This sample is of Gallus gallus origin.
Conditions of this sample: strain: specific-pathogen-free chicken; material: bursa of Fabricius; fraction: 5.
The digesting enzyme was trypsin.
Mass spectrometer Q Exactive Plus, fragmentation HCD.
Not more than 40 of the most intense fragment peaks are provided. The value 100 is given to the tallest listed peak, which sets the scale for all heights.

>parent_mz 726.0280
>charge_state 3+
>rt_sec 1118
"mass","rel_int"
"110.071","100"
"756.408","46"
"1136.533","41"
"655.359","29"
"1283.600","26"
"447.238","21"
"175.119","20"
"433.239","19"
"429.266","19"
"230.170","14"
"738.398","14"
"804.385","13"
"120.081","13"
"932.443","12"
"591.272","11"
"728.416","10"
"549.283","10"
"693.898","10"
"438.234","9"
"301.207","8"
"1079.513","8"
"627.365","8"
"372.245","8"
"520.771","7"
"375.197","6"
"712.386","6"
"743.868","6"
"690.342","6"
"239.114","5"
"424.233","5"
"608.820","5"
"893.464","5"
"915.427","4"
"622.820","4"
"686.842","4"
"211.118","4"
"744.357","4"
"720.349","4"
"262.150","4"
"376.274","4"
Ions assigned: 110.071 = H immonium; 756.408 = b6; 1136.533 = y10; 655.359 = b5; 1283.600 = y11; 447.238 = b7++; 175.119 = y1; 429.266 = b3; 230.170 = cleaved tag; 738.398 = b6-H2O; 804.385 = y7; 120.081 = F immonium; 932.443 = y8; 591.272 = y5; 728.416 = a6; 549.283 = b9++; 438.234 = b7-H2O++; 301.207 = b1; 1079.513 = y9; 627.365 = a5; 372.245 = b2; 520.771 = b8++; 375.197 = y3; 743.868 = b12++; 690.342 = y6; 239.114 = int. TH; 893.464 = b7; 622.820 = b10++; 686.842 = b11++; 211.118 = int. TH-CO; 720.349 = precursor-NH3+++
Top candidate: [+229.1629]-AAGPETHFGFQNVSEAER - 99%
Modified residues: a TMT 6/10/11-plex tag on the N-terminus; Elemental formula: C92[13C]4H143N26[15N]O31; Monoisotopic mass: 2175.0548 Da; Error: +3.4 ppm; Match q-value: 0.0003; Source protein: 2-methoxy-6-polyprenyl-1,4-benzoquinol methylase, mitochondrial (COQ5, Q5ZLL5); Species: Gallus gallus; Order not shown by the fragments: P4-E5, S14-E15, A16-E17